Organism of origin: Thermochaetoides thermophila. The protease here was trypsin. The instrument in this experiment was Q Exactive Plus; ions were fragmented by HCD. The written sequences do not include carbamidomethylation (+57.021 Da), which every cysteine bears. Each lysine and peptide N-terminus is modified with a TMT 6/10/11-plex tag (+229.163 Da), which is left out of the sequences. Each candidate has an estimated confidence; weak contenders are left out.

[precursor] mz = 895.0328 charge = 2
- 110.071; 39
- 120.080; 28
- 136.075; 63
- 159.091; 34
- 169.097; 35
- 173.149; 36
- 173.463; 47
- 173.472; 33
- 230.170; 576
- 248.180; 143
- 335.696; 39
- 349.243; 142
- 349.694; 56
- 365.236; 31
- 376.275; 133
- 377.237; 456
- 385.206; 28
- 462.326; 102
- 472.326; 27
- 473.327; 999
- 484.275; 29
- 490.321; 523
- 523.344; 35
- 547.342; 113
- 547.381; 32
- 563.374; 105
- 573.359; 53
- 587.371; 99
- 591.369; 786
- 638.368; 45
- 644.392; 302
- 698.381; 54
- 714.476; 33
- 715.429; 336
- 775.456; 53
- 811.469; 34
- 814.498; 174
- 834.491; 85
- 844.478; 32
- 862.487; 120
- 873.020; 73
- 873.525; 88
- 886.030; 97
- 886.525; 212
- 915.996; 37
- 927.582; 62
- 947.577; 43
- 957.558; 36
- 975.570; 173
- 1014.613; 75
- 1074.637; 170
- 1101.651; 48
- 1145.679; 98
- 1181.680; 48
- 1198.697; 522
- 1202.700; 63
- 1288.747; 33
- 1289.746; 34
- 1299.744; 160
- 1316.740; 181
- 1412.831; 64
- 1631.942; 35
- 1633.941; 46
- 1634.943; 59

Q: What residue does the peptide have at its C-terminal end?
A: Lysine, i.e. K.

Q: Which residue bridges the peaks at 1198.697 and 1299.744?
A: Here the gap is 101.047, a match for threonine (T) with its residue mass of 101.048.

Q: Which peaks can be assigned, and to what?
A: 376.28: y1+ | 473.33: y2+ | 587.37: y3+ | 644.39: y4+ | 715.43: y5+ | 814.50: y6+ | 927.58: y7+ | 1014.61: y8+ | 1101.65: y9+ | 1198.70: y10+ | 1299.74: y11+ | 1412.83: y12+ | 377.24: b1+ | 490.32: b2+ | 591.37: b3+ | 775.46: b5+ | 862.49: b6+ | 975.57: b7+ | 1074.64: b8+ | 1145.68: b9+ | 1202.70: b10+ | 1316.74: b11+ | 1181.68: y10-NH3+ | 573.36: b3-H2O+ | 844.48: b6-H2O+ | 957.56: b7-H2O+ | 349.24: a1+ | 462.33: a2+ | 563.37: a3+ | 834.49: a6+ | 947.58: a7+ | 1288.75: a11+ | 886.03: parent-H2O++ | 886.53: parent-NH3++ | 385.21: int. PSSL | 484.28: int. PSSLV | 120.08: Imm-F | 230.17: whole tag | 1289.75: a11+ M+1

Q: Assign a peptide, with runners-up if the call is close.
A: FLTPSSLVAGNPK
Probability: 99%

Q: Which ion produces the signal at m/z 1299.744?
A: Peak at m/z 1299.744, assigned y11+: the last 11 residues (TPSSLVAGNPK), charge 1+.

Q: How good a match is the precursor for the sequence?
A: Compared with the calculated m/z (895.0348), the error amounts to -2.3 ppm.

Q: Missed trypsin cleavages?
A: Zero.

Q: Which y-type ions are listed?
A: y1, y2, y3, y4, y5, y6, y7, y8, y9, y10, y11 and y12.